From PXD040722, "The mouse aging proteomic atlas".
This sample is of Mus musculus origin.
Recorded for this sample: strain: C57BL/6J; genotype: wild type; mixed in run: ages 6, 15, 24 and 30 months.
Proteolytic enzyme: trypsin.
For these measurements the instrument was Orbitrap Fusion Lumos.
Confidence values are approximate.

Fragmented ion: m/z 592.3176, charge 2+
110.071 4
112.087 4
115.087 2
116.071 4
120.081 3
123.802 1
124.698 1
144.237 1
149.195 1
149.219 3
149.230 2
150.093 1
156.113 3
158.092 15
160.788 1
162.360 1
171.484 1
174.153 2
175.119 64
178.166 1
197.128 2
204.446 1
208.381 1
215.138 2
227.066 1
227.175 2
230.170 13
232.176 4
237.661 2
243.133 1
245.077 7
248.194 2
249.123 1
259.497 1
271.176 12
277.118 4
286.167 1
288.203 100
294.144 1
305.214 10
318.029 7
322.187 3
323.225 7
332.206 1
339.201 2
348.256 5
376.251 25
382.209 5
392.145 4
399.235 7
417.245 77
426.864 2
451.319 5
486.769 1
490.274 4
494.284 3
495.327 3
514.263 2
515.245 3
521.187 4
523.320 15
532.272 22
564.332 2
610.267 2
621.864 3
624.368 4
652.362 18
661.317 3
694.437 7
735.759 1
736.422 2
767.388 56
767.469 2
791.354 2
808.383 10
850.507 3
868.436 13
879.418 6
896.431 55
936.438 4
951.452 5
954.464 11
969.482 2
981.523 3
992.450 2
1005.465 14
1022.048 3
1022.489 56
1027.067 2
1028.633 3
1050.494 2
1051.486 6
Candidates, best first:
1) (tmtpro)-AFEDELR [confident, 99%]
Modified residues: a TMTpro tag on the N-terminus | Chemical formula: C46[13C]7H83N11[15N]2O17 | Precursor mass error: +0.1 ppm | Explained intensity: 70% | Species: Mus musculus | Neutral mass: 1182.621 Da | Residues whose order the peaks leave open: none
Peak assignments:
175.119,y1
288.203,y2
417.245,y3
532.272,y4
661.317,y5
808.383,y6
376.251,b1
523.320,b2
652.362,b3
767.388,b4
896.431,b5
158.092,y1-NH3
271.176,y2-NH3
399.235,y3-H2O
514.263,y4-H2O
515.245,y4-NH3
791.354,y6-NH3
348.256,a1
495.327,a2
624.368,a3
868.436,a5
215.138,internal EL-CO
227.066,internal ED-H2O
243.133,internal EL
245.077,internal ED
249.123,internal FE-CO
277.118,internal FE
392.145,internal FED
521.187,internal FEDE
112.087,imm(R-NH3)
120.081,imm(F)
305.214,cleaved tag